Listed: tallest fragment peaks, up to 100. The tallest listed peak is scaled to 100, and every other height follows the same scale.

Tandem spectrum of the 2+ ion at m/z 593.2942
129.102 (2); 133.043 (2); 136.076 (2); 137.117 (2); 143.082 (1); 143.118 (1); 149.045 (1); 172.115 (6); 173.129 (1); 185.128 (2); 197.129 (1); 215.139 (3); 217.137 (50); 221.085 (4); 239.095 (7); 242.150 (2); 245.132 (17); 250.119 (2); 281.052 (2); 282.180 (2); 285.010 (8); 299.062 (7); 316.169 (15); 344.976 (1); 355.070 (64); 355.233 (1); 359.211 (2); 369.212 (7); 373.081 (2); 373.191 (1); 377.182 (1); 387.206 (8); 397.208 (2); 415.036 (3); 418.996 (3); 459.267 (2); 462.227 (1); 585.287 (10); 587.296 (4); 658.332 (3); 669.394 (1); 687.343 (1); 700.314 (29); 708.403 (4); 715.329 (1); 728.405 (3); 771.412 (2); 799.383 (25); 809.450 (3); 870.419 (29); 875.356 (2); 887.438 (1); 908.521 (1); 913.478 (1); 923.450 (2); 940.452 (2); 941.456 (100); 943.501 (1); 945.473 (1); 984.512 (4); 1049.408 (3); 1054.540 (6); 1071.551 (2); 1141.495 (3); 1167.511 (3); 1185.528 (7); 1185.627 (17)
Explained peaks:
941.456,y9
217.137,a2
700.314,y6
870.419,y8
799.383,y7
245.132,b2
316.169,b3
585.287,y5
387.206,b4
369.212,y3
1054.540,y10
923.450,y9-H2O
185.128,y1
359.211,a4
242.150,int. AAV
282.180,y2
143.082,int. AA
355.233,int. IAAV
462.227,y9-H2O++
Sequences that fit:
1. MIAAVDTDSPR(+10): 99%
Modifications: a heavy SILAC label on R11
Chemical formula: C42[13C]6H82N10[15N]4O18S
Intensity explained: 61%
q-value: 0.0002
Source protein: Apoptosis regulator BAX (BAX, Q07812)
Location: 79-89
Precursor neutral mass: 1184.574 Da
Residues the ladder does not order: T7-D8

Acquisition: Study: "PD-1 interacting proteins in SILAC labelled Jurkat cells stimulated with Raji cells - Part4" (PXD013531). The sample analysed here came from Homo sapiens. Recorded for this sample: strain: Jurkat T cells with heavy-labelled Raji B cells; material: PD-1-OST affinity-purified complexes from cell lysate; extract: Strep-Tactin affinity purification. Proteolytic enzyme: trypsin. Mass spectrometer: Orbitrap Fusion Lumos. Fragments with a clear isotope pattern were recalculated as singly charged ions.